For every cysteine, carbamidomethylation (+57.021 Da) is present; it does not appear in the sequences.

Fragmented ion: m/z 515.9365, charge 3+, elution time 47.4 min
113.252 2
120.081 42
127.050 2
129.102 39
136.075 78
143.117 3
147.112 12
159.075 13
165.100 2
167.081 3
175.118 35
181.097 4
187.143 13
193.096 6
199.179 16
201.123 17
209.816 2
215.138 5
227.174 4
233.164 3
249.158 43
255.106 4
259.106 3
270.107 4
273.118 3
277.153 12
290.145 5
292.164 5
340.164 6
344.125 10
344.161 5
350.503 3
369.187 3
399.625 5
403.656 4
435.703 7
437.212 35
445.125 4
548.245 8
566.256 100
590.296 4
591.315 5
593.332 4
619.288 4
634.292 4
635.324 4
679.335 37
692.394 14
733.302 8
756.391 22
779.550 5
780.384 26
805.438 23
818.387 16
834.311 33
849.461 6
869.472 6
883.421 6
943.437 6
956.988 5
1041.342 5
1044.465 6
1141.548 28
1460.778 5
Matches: {"IYKPTYTIEFDR": "high, 99%"}
Intensity explained: 57%
Cleavages seen: 9 of 11
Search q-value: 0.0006
Observed mass: 1544.788 Da
Labelled peaks:
mz,ion
566.26,y4
136.08,Y immonium
249.16,a2
120.08,F immonium
679.34,y5
175.12,y1
437.21,y3
1141.55,y9
780.38,y6
187.14,internal TI-CO
277.15,b2
548.25,y4-H2O
943.44,y7
292.16,internal YK
215.14,internal TI
290.15,y2
635.32,y10++
273.12,y2-NH3

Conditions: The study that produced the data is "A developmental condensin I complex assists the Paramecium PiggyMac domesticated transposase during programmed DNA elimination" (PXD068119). The sample derives from Paramecium tetraurelia. Proximity-labelled proteins separated in gel; plugs destained, reduced (DTT), alkylated (IAA), trypsin digested, ZipTip desalted; nano-LC C18 98-min gradient on Q Exactive Plus, positive mode, Top20 HCD DDA. Proteins were digested with trypsin.